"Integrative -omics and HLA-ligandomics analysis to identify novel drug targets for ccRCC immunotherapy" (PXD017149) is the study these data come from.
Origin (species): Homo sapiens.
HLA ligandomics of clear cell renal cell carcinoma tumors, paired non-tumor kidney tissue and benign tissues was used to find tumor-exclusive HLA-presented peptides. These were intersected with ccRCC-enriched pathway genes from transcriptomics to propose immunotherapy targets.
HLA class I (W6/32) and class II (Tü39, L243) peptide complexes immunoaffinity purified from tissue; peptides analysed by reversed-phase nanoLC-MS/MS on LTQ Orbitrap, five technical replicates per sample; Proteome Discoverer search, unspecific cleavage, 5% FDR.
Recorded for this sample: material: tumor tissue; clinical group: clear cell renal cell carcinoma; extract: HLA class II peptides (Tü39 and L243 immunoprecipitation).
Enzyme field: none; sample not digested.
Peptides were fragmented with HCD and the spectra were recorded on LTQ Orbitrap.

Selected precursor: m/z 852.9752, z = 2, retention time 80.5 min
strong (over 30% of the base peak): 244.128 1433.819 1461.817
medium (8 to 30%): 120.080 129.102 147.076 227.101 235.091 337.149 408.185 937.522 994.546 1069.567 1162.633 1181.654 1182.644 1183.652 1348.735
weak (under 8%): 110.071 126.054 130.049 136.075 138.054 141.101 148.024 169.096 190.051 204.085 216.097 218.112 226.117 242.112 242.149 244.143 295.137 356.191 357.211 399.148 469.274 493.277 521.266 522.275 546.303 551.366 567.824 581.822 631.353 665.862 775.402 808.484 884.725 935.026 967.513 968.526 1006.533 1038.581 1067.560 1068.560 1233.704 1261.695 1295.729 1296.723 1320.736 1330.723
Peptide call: APLLRWAEGPAVSLPQ
Probability: 99%
Chemical formula: C79H125N21O21; Calculated monoisotopic mass: 1703.9359 Da; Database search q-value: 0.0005; Protein: DENN domain-containing protein 11 (DENND11, A4D1U4); Protein positions: 8-23; Organism: Homo sapiens
Marked peaks: [(147.08, "y1"), (244.13, "y2"), (357.21, "y3"), (169.10, "b2"), (551.37, "b5"), (808.48, "b7"), (937.52, "b8"), (994.55, "b9"), (546.30, "b10++"), (1162.63, "b11"), (581.82, "b11++"), (1261.70, "b12"), (631.35, "b12++"), (1348.74, "b13"), (1461.82, "b14"), (130.05, "y1-NH3"), (226.12, "y2-H2O"), (227.10, "y2-NH3"), (1330.72, "b13-H2O"), (665.86, "b13-H2O++"), (141.10, "a2"), (1233.70, "a12"), (1320.74, "a13"), (1433.82, "a14")]